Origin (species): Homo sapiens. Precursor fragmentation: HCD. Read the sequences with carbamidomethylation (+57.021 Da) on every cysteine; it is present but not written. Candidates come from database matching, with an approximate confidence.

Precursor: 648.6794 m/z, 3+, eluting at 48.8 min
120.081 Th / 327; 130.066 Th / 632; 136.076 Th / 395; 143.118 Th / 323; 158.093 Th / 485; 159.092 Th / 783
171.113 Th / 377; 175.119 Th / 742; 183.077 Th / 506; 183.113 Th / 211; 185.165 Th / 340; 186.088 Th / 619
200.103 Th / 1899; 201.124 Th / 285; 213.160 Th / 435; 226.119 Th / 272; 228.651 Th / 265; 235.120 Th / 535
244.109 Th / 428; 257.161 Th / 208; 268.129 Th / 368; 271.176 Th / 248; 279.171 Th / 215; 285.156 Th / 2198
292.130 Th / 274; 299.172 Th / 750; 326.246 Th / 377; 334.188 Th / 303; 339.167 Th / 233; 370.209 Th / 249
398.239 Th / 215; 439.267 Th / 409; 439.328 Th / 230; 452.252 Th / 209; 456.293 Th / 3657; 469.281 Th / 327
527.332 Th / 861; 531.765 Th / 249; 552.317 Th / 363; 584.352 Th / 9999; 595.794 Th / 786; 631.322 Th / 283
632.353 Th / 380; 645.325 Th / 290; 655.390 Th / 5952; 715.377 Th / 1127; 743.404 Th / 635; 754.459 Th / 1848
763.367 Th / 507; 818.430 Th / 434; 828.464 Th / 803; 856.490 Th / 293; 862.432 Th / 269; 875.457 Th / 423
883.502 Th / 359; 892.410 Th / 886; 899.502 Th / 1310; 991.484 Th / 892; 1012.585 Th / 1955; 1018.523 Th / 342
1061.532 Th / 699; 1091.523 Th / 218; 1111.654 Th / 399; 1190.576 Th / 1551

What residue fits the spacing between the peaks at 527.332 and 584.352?
A difference of 57.020 is observed; it matches glycine (G), residue mass 57.021.

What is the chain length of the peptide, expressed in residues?
Residues: 18.

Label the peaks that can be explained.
{"175.119": "y1 +R", "456.293": "y4 +PAL", "228.651": "y4++", "527.332": "y5 +A", "584.352": "y6 +G", "655.390": "y7 +A", "754.459": "y8 +V", "883.502": "y9 +E", "200.103": "b2 +AQ", "299.172": "b3 +V", "632.353": "b6 +PHV", "818.430": "b7 +W", "875.457": "b8 +G", "1061.532": "b9 +W", "1190.576": "b10 +E", "595.794": "b10++", "645.325": "b11++ +V", "158.093": "y1-NH3", "439.267": "y4-NH3", "183.077": "b2-NH3", "271.176": "a3", "143.118": "int VA-CO", "171.113": "int VA", "226.119": "int GAP", "235.120": "int PH", "244.109": "int WG", "334.188": "int VPH", "763.367": "int PHVWGW", "159.092": "Imm-W"}

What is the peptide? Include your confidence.
AQVPHVWGWEVAGAPALR (confidence 99%)